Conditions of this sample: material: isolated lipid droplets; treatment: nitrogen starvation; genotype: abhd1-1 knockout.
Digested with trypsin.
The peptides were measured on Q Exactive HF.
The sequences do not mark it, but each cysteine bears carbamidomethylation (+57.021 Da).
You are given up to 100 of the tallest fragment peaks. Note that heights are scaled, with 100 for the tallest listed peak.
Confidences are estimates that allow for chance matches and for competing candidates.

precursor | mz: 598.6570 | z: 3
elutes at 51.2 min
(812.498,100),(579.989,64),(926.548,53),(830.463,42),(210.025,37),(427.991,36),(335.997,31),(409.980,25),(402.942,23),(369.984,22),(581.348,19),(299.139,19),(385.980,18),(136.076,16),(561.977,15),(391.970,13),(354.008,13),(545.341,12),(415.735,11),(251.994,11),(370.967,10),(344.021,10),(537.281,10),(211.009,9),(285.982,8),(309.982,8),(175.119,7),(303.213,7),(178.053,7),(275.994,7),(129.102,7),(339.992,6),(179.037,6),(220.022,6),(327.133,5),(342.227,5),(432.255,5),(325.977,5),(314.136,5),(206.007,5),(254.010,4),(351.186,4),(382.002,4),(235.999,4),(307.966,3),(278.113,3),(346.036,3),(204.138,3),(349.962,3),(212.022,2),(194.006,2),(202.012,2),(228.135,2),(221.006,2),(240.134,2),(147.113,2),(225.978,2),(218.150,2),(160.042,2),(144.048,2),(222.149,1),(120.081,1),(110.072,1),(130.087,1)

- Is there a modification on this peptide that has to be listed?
  The answer is no.

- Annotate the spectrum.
  Y immonium (136.076), y1 (175.119), a2 (299.139), y2 (303.213), b2 (327.133), y3 (432.255), y4 (545.341), y7 (812.498), y8 (926.548)

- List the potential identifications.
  {"YYNLGEKNPGLIEKR": "99%"}

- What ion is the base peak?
  m/z 812.498 represents y7, namely the last 7 residues (PGLIEKR), charge 1+.